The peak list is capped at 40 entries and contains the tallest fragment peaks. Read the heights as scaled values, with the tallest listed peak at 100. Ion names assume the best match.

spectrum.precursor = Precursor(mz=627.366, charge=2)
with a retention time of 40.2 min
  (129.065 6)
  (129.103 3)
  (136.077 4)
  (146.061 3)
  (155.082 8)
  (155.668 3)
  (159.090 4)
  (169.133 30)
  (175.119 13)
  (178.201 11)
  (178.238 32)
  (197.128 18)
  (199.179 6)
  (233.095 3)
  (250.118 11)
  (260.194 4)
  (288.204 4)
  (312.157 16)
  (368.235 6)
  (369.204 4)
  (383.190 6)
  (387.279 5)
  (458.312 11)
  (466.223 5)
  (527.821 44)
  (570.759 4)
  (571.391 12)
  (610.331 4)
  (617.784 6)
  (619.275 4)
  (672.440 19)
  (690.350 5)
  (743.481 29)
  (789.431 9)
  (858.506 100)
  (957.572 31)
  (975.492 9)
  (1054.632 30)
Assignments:
m/z 175.119: y1+
m/z 288.204: y2+
m/z 387.279: y3+
m/z 458.312: y4+
m/z 571.391: y5+
m/z 672.440: y6+
m/z 743.481: y7+
m/z 858.506: y8+
m/z 957.572: y9+
m/z 1054.632: y10+
m/z 527.821: y10++
m/z 129.065: b2+
m/z 169.133: internal-PV-CO
m/z 197.128: internal-PV
m/z 312.157: internal-PVD
Leading candidate: AGAPVDATIAVLR
ID confidence: confident, 99%
Next best: none
Monoisotopic mass: 1252.7139 Da | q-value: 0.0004 | Measured neutral mass: 1252.717 Da

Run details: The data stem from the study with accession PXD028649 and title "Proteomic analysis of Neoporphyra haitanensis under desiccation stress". Material from Pyropia haitanensis was analysed. Sample details: material: thalli; treatment: hydrated (control). Digest: trypsin. For these measurements the instrument was Orbitrap Fusion Lumos and fragmentation was done by HCD.